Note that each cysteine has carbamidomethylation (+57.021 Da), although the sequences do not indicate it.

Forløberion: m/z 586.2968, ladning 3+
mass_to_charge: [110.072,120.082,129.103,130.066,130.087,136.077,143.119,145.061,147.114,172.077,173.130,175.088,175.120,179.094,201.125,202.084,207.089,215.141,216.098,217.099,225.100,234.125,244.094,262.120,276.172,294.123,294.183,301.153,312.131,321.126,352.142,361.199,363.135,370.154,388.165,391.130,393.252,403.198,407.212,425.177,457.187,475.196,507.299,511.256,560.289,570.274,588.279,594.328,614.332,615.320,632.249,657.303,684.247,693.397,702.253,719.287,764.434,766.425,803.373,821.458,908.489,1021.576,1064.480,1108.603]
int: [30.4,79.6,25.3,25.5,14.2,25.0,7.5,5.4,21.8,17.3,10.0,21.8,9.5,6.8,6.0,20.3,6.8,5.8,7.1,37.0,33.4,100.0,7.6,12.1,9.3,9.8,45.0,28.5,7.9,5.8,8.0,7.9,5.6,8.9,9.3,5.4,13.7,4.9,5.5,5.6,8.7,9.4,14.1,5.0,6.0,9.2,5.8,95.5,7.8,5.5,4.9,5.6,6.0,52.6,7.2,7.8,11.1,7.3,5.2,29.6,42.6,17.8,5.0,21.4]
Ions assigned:
| m/z | ion |
|---|---|
| 110.072 | imm. H |
| 120.082 | imm. F |
| 129.103 | y1-H2O |
| 130.087 | y1-NH3 |
| 136.077 | imm. Y |
| 145.061 | int. SG |
| 147.114 | y1 |
| 173.130 | int. SL-CO |
| 201.125 | int. SL |
| 202.084 | int. SN |
| 207.089 | int. SH-H2O |
| 216.098 | int. SGA |
| 225.100 | int. SH |
| 234.125 | a2 |
| 262.120 | b2 |
| 276.172 | y2-H2O |
| 294.123 | int. SHS-H2O |
| 294.183 | y2 |
| 301.153 | int. VSN |
| 312.131 | int. SHS |
| 370.154 | int. YSH-H2O |
| 388.165 | int. YSH |
| 393.252 | y3 |
| 475.196 | int. YSHS |
| 507.299 | y4 |
| 594.328 | y5 |
| 614.332 | y12-H2O++ |
| 632.249 | b5-NH3 |
| 693.397 | y6 |
| 719.287 | b6-NH3 |
| 764.434 | y7 |
| 821.458 | y8 |
| 908.489 | y9 |
| 1021.576 | y10 |
| 1064.480 | b10 |
| 1108.603 | y11 |
Shortlist:
#1 NFYSHSLSGAVSNVFK, probability 0.99
Modified residues: none; Formula: C80H117N21O24; Precursor mass error: +6.0 ppm; Bond coverage: 12 of 15; Species: Homo sapiens; Precursor neutral mass: 1755.869 Da; Order not fixed by the main ion series: N1-F2, Y3-H5

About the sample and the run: The sample was obtained from Homo sapiens. The peptides come from proteins digested with trypsin. Fragmentation method: HCD.